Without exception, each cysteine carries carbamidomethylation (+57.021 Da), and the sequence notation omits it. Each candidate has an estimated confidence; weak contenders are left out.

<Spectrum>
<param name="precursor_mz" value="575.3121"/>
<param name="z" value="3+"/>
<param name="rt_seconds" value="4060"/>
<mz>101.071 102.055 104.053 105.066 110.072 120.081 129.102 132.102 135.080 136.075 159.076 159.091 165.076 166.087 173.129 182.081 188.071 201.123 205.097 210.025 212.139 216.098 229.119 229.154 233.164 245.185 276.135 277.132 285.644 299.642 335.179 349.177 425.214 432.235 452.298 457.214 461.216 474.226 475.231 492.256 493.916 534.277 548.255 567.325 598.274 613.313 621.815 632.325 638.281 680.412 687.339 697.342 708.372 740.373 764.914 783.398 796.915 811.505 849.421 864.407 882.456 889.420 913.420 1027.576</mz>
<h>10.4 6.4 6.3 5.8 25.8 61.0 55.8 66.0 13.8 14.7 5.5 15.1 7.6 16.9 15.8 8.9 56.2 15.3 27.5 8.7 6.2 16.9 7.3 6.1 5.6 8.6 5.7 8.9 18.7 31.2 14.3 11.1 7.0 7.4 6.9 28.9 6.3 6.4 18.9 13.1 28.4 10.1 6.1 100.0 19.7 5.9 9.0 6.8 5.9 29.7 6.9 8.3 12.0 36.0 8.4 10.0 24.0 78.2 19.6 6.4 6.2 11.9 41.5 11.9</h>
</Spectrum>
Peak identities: 132.102: y1, 245.185: y2, 811.505: y7, 1027.576: y9, 276.135: b2, 461.216: b4, 598.274: b5, 299.642: b5^2, 697.342: b6, 349.177: b6^2, 913.420: b8, 457.214: b8^2, 740.373: b13^2, 796.915: b14^2, 212.139: b2-64, 534.277: b5-64, 849.421: b8-64, 452.298: internal-PRVV, 567.325: internal-PRVVD, 680.412: internal-PRVVDL, 104.053: immonium M, 110.072: immonium H
Proposed sequence: M[+15.9949]KNAHVTDPRVVDLL
Estimated probability: 99%
Close rivals: n/a
Modifications: oxidation on M1; Formula: C74H126N22O23S; Calculated mass: 1722.9087 Da; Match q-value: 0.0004; Source protein: NADH dehydrogenase [ubiquinone] 1 alpha subcomplex subunit 6 (NDUFA6, P56556); Organism: Homo sapiens; Neutral mass: 1722.914 Da

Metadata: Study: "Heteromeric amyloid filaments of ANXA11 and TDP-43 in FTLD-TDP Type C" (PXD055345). Species: Homo sapiens. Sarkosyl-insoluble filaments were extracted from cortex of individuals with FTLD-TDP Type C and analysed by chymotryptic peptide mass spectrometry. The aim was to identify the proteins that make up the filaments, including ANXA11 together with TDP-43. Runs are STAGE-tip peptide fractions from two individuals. The proteins were cleaved with chymotrypsin. The instrument was Q Exactive Plus, and the fragmentation method was HCD.